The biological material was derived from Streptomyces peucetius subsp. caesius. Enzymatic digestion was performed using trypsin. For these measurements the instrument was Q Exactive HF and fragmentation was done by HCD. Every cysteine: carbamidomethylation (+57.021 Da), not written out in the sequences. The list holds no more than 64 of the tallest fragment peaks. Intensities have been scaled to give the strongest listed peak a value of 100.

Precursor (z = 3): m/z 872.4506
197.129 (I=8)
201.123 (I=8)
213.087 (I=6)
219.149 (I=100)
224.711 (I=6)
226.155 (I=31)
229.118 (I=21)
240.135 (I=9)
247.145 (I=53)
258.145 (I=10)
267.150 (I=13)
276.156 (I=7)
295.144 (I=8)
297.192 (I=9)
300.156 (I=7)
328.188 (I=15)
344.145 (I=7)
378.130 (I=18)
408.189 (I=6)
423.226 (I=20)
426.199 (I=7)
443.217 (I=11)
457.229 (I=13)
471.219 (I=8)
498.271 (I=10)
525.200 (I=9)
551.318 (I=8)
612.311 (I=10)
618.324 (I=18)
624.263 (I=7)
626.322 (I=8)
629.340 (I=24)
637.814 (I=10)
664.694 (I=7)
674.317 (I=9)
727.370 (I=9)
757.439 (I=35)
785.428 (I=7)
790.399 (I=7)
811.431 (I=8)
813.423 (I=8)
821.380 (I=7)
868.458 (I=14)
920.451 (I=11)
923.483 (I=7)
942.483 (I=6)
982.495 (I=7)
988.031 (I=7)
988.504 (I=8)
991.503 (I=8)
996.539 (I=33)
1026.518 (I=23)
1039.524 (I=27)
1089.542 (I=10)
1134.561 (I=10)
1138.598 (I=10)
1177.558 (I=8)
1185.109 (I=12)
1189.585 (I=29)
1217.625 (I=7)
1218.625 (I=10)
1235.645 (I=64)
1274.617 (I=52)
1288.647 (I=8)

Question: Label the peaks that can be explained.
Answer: 276.156 [y(2) +EK] | 423.226 [y(3) +F] | 551.318 [y(4) +K] | 811.431 [y(6) +PY] | 868.458 [y(7) +G] | 982.495 [y(8) +N] | 1039.524 [y(9) +G] | 1138.598 [y(10) +V] | 1235.645 [y(11) +P] | 618.324 [y(11)^2] | 996.539 [y(18)^2] | 1185.109 [y(21)^2 +FDD] | 790.399 [y(21)^3] | 247.145 [b(2) +VF] | 624.263 [b(5) +FDD] | 920.451 [b(8) +PKA] | 258.145 [y(2)-H2O] | 1217.625 [y(11)-H2O] | 1218.625 [y(11)-NH3] | 988.031 [y(18)-NH3^2] | 942.483 [b(18)-H2O^2] | 219.149 [a(2)] | 197.129 [int. PV] | 213.087 [int. DP] | 226.155 [int. PK] | 267.150 [int. FF-CO] | 295.144 [int. FF] | 297.192 [int. PKA] | 378.130 [int. FDD] | 525.200 [int. FFDD] | 629.340 [int. PKAFGQ]

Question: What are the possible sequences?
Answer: VFFDDPKAFGQKPVGNGPYKFEK
Reliability: 0.99
Alternative assignments: none
Apparently also in the isolation window: LDVEVYGEITQHDVK, charge 2, m/z 872.94; its peaks: 229.118 [b(2)] | 328.188 [b(3)] | 457.229 [b(4)] | 498.271 [y(4)] | 727.370 [y(6)] | 1026.518 [y(9)] | 1189.585 [y(10)]